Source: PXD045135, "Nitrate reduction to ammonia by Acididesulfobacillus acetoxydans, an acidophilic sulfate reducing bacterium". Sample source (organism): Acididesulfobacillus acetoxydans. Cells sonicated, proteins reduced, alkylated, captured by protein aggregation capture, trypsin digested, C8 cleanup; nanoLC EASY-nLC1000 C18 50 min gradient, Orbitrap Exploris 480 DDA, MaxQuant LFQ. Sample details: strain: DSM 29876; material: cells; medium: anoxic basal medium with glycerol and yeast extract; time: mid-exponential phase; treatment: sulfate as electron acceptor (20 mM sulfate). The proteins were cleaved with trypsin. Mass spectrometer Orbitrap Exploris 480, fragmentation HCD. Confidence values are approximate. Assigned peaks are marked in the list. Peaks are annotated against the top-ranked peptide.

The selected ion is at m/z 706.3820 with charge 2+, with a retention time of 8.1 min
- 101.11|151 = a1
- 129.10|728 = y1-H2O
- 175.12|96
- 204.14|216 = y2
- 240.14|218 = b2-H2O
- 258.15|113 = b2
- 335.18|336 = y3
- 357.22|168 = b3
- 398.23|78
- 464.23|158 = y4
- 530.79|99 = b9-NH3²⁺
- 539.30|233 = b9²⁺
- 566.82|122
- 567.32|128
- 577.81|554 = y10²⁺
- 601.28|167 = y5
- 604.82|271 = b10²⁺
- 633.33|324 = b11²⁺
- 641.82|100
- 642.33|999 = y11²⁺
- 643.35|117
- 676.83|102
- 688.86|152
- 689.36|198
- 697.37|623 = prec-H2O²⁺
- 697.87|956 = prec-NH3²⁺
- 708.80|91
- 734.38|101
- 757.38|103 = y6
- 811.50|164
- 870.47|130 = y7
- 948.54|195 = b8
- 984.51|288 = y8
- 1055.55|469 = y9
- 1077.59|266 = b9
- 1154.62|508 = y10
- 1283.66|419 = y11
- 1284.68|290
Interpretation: KEVANLRHEMGK, probability 99%
PTMs: none
Elemental formula: C59H102N20O18S
Error: +6.6 ppm
Backbone bonds with an ion: 11 of 11
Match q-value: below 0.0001
Protein: Small ribosomal subunit protein uS2 (rpsB, A0A8S0Y3Y4)
Protein's organism: Acididesulfobacillus acetoxydans
Measured neutral mass: 1410.749 Da